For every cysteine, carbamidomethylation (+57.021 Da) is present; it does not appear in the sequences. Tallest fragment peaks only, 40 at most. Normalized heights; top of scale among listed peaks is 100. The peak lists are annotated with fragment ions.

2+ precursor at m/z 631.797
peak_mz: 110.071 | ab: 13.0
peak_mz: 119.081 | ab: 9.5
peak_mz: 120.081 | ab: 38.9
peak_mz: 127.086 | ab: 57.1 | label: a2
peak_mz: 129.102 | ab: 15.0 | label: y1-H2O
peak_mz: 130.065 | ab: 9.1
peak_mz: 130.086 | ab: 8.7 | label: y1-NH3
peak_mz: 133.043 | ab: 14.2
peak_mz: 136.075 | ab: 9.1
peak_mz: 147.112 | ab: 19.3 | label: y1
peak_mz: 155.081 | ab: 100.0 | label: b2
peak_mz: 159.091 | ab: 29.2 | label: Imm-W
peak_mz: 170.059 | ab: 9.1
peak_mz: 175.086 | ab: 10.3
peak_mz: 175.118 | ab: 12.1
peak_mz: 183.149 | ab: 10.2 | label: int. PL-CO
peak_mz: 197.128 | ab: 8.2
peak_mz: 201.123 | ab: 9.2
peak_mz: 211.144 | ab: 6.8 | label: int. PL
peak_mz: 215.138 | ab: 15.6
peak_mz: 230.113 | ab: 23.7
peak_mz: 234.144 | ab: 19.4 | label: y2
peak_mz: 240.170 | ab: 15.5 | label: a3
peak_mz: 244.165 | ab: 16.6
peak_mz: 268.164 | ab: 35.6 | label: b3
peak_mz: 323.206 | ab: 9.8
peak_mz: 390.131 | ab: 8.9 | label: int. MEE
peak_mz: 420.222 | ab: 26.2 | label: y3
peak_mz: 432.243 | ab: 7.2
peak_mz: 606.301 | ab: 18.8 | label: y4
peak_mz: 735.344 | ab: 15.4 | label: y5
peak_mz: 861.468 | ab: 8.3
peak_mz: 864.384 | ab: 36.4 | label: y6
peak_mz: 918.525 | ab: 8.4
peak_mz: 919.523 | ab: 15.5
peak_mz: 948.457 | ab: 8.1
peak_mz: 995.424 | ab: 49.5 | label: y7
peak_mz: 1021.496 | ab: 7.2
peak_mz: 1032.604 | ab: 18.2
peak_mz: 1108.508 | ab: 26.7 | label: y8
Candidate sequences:
1. GPLMEEWWSK (confidence 0.99)
PTMs: none; Elemental formula: C59H83N13O16S; Theoretical neutral mass: 1261.5801 Da; Intensity explained: 64%; Cleavages seen: 8 of 9; Neutral mass: 1261.579 Da

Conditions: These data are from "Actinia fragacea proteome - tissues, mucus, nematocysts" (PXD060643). Organism(s): Actinia fragacea. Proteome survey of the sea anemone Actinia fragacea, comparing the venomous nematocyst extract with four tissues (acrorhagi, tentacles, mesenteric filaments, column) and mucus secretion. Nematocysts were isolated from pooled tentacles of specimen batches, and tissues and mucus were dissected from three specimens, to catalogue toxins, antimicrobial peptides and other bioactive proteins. Sample details: material: nematocysts; extract: SDT buffer protein extract, trypsin digest. The peptides result from digestion with trypsin. The instrument was Q Exactive HF.